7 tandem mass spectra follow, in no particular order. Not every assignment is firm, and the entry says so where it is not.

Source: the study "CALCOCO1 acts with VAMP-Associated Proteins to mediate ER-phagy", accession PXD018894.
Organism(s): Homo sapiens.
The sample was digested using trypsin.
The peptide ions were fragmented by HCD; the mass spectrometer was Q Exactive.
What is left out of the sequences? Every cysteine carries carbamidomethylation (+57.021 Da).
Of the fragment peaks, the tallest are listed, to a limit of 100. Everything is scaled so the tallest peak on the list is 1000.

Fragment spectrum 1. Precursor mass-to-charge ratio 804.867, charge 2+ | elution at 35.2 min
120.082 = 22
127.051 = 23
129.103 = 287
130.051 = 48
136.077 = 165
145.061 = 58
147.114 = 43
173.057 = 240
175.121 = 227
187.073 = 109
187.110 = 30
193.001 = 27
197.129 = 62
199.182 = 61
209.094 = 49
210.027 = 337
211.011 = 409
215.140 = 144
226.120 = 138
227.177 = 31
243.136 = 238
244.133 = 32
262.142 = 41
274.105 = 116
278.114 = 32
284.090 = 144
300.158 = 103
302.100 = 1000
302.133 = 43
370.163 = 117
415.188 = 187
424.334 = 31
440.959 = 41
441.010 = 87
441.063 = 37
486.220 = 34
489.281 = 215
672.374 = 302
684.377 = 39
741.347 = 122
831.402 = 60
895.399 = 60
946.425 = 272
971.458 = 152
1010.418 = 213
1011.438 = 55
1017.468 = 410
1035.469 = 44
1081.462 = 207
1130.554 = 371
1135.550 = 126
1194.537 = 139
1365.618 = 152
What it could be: {"DGEILAS[Formyl]GSM[Oxidation]DNTVR": 0.90}
Mods: formylation on S7 and oxidation on M10 | Bonds covered: 8 of 14 | Protein's organism: Homo sapiens
What each peak is: y1 175.12; y4 489.28; y8 895.40; y9 1010.42; y10 1081.46; y11 1194.54; b2 173.06; b3 302.10; b4 415.19; y8-CH4SO 831.40; y9-CH4SO 946.43; y10-CH4SO 1017.47; y11-CH4SO 1130.55; b3-H2O 284.09; a2 145.06; a3 274.11; internal-GEI 300.16

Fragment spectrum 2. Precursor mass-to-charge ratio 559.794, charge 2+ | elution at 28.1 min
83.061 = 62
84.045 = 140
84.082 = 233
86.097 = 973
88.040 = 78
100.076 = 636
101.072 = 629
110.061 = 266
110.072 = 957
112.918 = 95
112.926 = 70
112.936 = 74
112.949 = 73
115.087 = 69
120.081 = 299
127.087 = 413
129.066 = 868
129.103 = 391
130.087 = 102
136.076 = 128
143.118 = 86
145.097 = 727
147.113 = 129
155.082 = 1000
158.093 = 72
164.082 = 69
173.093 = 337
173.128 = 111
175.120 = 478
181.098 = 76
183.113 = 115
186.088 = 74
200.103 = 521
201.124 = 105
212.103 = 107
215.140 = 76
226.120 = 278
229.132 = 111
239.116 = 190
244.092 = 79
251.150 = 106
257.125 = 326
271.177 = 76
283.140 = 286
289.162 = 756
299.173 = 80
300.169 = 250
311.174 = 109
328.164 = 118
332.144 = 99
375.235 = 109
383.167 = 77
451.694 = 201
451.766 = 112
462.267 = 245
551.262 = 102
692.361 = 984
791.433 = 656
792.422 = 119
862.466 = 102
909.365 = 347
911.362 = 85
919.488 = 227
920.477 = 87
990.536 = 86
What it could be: {"GAAGAVTQ[Deamidated]SLSR": 0.98}
Mods: deamidation on Q8 | Bonds covered: 8 of 11 | Protein's organism: Homo sapiens
What each peak is: y1 175.12; y3 375.24; y4 462.27; y6 692.36; y7 791.43; y8 862.47; y9 919.49; y10 990.54; b2 129.07; b3 200.10; b4 257.13; b5 328.16; y1-NH3 158.09; b4-H2O 239.12; a2 101.07; a4 229.13; a5 300.17; internal-AGAV 299.17; Imm-L/I 86.10

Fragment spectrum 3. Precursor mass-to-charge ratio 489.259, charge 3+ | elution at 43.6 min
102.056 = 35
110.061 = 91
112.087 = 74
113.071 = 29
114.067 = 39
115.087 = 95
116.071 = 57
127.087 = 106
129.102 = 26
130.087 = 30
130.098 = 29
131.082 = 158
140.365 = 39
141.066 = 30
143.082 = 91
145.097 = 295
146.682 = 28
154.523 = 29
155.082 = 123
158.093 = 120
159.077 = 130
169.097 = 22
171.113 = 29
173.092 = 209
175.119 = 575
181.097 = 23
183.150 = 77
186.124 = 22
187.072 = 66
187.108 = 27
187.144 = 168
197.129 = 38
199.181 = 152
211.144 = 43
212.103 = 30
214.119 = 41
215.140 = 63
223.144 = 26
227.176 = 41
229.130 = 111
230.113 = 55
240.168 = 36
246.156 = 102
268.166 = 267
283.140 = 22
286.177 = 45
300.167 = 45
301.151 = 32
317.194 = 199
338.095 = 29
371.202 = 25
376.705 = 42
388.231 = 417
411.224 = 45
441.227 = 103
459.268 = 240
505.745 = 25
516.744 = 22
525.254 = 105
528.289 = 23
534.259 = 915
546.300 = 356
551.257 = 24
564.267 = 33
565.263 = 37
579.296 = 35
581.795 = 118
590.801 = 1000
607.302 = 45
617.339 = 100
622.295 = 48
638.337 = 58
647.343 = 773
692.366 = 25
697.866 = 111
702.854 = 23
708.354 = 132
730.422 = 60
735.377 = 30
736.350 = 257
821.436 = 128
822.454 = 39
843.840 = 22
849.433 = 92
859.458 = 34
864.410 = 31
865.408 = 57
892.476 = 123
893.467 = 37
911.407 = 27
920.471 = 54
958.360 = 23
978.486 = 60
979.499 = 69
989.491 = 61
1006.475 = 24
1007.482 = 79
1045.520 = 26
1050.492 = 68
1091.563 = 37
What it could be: {"ATLLGEELASAAAAR with a sodium ion in place of a proton (+21.982 Da); the site is not settled": 0.90}
Protein's organism: Homo sapiens
What each peak is: y1 175.12; y2 246.16; y3 317.19; y4 388.23; y5 459.27; y6 546.30; y7 617.34; y8 730.42; y9 859.46; y10(2+) 505.75; y11(2+) 534.26; y12(2+) 590.80; y13(2+) 647.34; y14(2+) 697.87; b2 173.09; b3 286.18; b6 607.30; b7 736.35; b8 849.43; b9 920.47; y1-NH3 158.09; y2-NH3 229.13; y3-NH3 300.17; y4-NH3 371.20; y6-H2O 528.29; y11-NH3 1050.49; y11-H2O(2+) 525.25; y12-H2O(2+) 581.80; y13-H2O(2+) 638.34; b2-H2O 155.08; b3-H2O 268.17; b10-H2O 989.49; a2 145.10; a7 708.35; a8 821.44; a9 892.48; internal-AA-CO 115.09; internal-AS-CO 131.08; internal-AS-H2O 141.07; internal-AA 143.08; internal-AS 159.08; internal-LG 171.11; internal-TL-CO 187.14; internal-TL-H2O 197.13; internal-LL-CO 199.18; internal-ASA-H2O 212.10; internal-AAA 214.12; internal-TL 215.14; internal-LL 227.18; internal-ASA 230.11; internal-ASAA 301.15; internal-GE[Cation:Na]E 338.10; Imm-E 102.06; Imm-R-NH3 112.09

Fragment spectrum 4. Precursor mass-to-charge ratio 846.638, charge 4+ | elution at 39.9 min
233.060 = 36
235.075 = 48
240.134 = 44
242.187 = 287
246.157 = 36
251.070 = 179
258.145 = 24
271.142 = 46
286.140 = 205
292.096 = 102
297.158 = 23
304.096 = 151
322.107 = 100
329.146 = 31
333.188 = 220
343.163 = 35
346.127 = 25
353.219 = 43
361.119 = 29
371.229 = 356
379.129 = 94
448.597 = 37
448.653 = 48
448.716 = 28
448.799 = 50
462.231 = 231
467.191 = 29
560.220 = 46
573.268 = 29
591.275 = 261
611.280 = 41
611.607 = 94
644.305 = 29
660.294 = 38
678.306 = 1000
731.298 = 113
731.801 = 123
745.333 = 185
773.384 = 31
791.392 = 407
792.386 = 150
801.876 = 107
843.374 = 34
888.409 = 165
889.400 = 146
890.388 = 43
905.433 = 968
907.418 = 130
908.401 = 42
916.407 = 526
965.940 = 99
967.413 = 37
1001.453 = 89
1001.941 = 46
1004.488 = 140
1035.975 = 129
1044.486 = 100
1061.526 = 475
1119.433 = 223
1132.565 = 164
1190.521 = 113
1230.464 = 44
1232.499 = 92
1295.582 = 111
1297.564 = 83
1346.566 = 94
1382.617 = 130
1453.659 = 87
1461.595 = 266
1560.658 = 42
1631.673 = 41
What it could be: {"LKEPGGGSFRDDDDINDVASM[Dioxidation]AGVNLSEESAR": 0.90}
Mods: dioxidation on M21 | Bonds covered: 18 of 31 | Protein's organism: Homo sapiens
What each peak is: y2 246.16; y3 333.19; y4 462.23; y5 591.28; y6 678.31; y7 791.39; y8 905.43; y10 1061.53; y11 1132.57; y12 1295.58; y13 1382.62; y14 1453.66; b2 242.19; b3 371.23; b14(2+) 745.33; b15(2+) 801.88; b17(2+) 916.41; b17(3+) 611.28; b18(2+) 965.94; b18(3+) 644.31; b19(2+) 1001.45; b23(2+) 1190.52; y5-H2O 573.27; y6-H2O 660.29; y7-H2O 773.38; y8-NH3 888.41; y10-NH3 1044.49; b3-H2O 353.22; b20-H2O(2+) 1035.98; internal-SM[Dioxidation]-H2O 233.06; internal-M[Dioxidation]A 235.08; internal-KE-H2O 240.13; internal-SM[Dioxidation] 251.07; internal-KE 258.15; internal-GVN 271.14; internal-DVA 286.14; internal-M[Dioxidation]AG 292.10; internal-ASM[Dioxidation]-H2O 304.10; internal-ASM[Dioxidation] 322.11; internal-NDV 329.15; internal-DIN 343.16; internal-SEE 346.13; internal-SM[Dioxidation]AG 379.13

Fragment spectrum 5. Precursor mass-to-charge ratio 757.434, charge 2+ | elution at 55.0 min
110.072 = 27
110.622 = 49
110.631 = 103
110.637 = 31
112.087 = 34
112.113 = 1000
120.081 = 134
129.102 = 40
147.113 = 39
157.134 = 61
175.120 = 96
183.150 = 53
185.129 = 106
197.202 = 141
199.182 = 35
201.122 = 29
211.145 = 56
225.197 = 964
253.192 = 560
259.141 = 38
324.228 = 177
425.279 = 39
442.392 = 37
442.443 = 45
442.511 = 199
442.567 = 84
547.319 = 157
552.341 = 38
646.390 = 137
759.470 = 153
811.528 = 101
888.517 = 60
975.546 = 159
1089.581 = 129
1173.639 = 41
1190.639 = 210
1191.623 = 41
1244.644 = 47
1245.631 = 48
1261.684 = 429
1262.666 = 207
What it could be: {"[Delta:H(2)C(2)]-ILATNSELVGTLTR": 0.75}
What each peak is: y1 175.12; y5 547.32; y6 646.39; y7 759.47; y8 888.52; y9 975.55; y10 1089.58; y11 1190.64; y12 1261.68; b2 253.19; b3 324.23; b4 425.28; y2-NH3 259.14; y12-NH3 1244.64; a1 112.11; a2 225.20; internal-LA-CO 157.13; internal-LA 185.13; Imm-R-NH3 112.09

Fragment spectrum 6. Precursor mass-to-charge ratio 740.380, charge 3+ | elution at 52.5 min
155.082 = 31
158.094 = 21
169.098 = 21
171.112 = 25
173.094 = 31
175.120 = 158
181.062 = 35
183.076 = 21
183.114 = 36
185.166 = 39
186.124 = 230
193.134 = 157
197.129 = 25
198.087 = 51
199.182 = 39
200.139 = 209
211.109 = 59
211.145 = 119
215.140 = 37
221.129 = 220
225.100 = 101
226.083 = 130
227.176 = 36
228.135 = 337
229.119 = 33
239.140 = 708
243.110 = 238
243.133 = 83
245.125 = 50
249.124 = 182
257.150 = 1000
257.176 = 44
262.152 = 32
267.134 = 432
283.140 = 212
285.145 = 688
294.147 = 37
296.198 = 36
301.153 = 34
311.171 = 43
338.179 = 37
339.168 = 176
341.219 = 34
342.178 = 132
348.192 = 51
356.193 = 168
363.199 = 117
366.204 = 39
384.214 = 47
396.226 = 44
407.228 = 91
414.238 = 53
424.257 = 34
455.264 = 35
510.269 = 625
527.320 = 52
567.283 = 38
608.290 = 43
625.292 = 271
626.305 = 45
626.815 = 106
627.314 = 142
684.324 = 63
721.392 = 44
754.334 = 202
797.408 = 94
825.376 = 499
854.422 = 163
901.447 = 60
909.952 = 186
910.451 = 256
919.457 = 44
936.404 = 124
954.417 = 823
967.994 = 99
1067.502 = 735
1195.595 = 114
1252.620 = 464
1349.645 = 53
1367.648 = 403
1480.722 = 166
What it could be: {"[Acetyl]-ELVQNLLDGKIEAEDFTSR": 0.80}
What each peak is: y1 175.12; y2 262.15; y3 363.20; y4 510.27; y5 625.29; y6 754.33; y7 825.38; y8 954.42; y9 1067.50; y10 1195.60; y11 1252.62; y11(2+) 626.82; y12 1367.65; y12(2+) 684.32; y13 1480.72; y14(2+) 797.41; y15(2+) 854.42; y17(2+) 967.99; b2 285.15; b3 384.21; b5 626.31; y1-NH3 158.09; y2-NH3 245.13; y8-H2O 936.40; y12-H2O 1349.65; y16-NH3(2+) 909.95; b2-H2O 267.13; b3-H2O 366.20; b6-H2O 721.39; a2 257.15; internal-GK 186.12; internal-LL-CO 199.18; internal-VQ-CO 200.14; internal-IE-CO 215.14; internal-FT-CO 221.13; internal-LL 227.18; internal-VQ 228.14; internal-LD 229.12; internal-QN 243.11; internal-IE 243.13; internal-FT 249.12; internal-DGK 301.15; internal-LVQ 341.22; internal-VQN 342.18; internal-QNL 356.19; internal-LDGK 414.24; internal-LVQN 455.26; y11(2+) isotope 627.31; y16-NH3(2+) isotope 910.45

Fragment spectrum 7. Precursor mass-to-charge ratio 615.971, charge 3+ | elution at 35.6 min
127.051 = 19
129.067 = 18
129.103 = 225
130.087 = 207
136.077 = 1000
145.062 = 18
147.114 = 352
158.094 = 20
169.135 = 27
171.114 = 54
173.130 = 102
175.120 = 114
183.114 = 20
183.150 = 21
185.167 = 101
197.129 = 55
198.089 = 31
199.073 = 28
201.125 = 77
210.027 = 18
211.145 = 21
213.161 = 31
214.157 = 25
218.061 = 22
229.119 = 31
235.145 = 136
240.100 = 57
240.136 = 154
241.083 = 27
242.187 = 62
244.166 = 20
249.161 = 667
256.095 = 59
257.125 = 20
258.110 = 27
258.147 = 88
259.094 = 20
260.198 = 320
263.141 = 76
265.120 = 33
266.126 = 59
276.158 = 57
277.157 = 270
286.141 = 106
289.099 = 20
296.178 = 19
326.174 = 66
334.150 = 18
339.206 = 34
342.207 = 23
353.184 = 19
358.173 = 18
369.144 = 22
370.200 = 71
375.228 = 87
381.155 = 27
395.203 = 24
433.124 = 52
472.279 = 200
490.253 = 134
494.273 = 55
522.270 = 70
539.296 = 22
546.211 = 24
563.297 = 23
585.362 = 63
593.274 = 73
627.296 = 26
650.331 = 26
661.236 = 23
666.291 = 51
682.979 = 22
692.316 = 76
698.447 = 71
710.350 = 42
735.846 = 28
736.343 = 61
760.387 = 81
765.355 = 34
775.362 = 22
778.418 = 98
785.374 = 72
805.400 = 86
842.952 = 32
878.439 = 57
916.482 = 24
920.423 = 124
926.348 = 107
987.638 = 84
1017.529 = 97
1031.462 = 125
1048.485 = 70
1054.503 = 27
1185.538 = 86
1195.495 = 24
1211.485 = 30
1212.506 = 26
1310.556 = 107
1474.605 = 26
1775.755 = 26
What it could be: {"IYVAS[Formyl]VHQDLSDDDIK": 0.85}
Mods: formylation on S5 | Bonds covered: 11 of 15 | Protein's organism: Homo sapiens
What each peak is: y1 147.11; y2 260.20; y3 375.23; y4 490.25; y6 692.32; y7 805.40; y8 920.42; y9 1048.49; y10 1185.54; y10(2+) 593.27; y13(2+) 735.85; y14(2+) 785.37; b2 277.16; b13(2+) 736.34; y1-H2O 129.10; y1-NH3 130.09; y2-H2O 242.19; y9-NH3 1031.46; a2 249.16; internal-VA 171.11; internal-LS-CO 173.13; internal-LS-H2O 183.11; internal-LS 201.13; internal-DL 229.12; internal-YV-CO 235.15; internal-YV 263.14; internal-HQ 266.13; internal-VAS[Formyl] 286.14; internal-HQD 381.16; internal-SDDD 433.12; Imm-Y 136.08